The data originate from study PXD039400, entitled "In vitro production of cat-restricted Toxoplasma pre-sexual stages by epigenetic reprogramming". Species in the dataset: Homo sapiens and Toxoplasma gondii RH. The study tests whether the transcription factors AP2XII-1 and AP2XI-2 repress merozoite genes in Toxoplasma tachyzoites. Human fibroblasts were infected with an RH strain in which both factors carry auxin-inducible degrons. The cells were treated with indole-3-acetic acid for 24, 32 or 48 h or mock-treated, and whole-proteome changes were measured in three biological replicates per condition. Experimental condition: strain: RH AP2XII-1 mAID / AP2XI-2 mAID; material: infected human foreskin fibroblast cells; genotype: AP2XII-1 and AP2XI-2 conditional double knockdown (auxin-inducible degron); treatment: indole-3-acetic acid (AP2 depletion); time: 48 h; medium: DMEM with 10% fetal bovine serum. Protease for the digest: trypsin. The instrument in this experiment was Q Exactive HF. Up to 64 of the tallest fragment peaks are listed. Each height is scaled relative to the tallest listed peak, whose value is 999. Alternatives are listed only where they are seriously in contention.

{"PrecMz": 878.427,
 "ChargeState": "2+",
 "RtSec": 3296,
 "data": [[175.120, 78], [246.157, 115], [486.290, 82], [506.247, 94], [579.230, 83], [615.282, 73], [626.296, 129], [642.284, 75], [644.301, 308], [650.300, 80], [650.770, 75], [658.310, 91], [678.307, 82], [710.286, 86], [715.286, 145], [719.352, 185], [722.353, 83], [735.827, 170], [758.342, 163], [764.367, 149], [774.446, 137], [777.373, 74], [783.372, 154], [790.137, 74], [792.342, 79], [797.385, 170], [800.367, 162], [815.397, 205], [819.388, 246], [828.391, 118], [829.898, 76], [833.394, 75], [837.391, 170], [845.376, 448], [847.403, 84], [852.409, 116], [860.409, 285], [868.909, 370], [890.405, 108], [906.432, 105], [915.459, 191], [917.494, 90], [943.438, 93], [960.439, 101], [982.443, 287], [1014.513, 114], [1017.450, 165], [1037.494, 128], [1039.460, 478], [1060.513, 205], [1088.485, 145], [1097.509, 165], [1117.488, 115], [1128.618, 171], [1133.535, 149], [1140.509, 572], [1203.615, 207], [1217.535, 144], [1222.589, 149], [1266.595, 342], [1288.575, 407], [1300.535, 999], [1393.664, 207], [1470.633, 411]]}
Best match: LPGSLAEASDTSHVDEK - fairly high, 90%
PTMs: none
Molecular formula: C73H118N20O30
Calculated monoisotopic mass: 1754.8323 Da
Share of listed intensity explained: 15%
Cleavages seen: 6 of 16
Organism: Toxoplasma gondii
Residues the ladder does not order: L1-L5, S9-D10, T11-H13, V14-K17
Peak assignments:
y14-H2O(2+) 735.83
y7-H2O 797.39
y7 815.40
y9 1017.45
y10 1088.49
y11 1217.54
b13 1266.60
y12 1288.58